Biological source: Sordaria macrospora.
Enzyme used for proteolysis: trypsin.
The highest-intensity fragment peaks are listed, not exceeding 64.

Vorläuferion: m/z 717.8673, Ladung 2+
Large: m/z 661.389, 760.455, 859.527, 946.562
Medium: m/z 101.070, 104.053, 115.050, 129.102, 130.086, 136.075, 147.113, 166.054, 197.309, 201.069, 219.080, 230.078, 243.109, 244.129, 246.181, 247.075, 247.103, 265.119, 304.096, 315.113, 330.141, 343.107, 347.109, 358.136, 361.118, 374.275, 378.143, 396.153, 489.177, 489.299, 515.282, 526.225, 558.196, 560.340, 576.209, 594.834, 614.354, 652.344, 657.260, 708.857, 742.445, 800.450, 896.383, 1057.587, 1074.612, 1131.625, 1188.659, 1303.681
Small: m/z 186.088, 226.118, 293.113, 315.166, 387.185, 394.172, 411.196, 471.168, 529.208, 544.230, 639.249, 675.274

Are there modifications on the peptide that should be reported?
No.

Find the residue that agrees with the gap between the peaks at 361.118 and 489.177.
The distance between the peaks is 128.059, which fits the residue mass of glutamine (Q), 128.059.

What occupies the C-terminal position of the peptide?
The residue is lysine (K).

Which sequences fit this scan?
#1 MDGGQSVVTADKVK - 99%

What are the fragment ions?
[(101.07, "imm. Q"), (104.05, "imm. M"), (115.05, "int. GG"), (129.10, "y1-H2O"), (130.09, "y1-NH3"), (147.11, "y1"), (186.09, "int. GQ"), (219.08, "a2"), (230.08, "int. DGG"), (243.11, "int. GGQ"), (244.13, "int. DK"), (246.18, "y2"), (247.08, "b2"), (304.10, "b3"), (315.17, "int. QSV"), (330.14, "int. GGQS"), (343.11, "b4-H2O"), (358.14, "int. DGGQ"), (361.12, "b4"), (374.28, "y3"), (387.19, "int. VTAD"), (471.17, "b5-H2O"), (489.18, "b5"), (489.30, "y4"), (558.20, "b6-H2O"), (560.34, "y5"), (576.21, "b6"), (594.83, "y12++"), (652.34, "y13++"), (657.26, "b7-H2O"), (661.39, "y6"), (675.27, "b7"), (708.86, "p-H2O++"), (742.45, "y7-H2O"), (760.46, "y7"), (859.53, "y8"), (946.56, "y9"), (1057.59, "y10-NH3"), (1074.61, "y10"), (1131.63, "y11"), (1188.66, "y12"), (1303.68, "y13")]

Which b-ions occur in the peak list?
b2, b3, b4, b5, b6 and b7.

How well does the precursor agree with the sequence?
Error +1.1 ppm vs. calculated m/z 717.8665.

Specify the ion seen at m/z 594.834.
For m/z 594.834, the assignment is y12++: the last 12 residues (GGQSVVTADKVK), charge 2+.

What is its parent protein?
Transcription initiation factor IIA subunit 2 (SMACR_04761, A0A8S9A8S0), residues 90 to 103.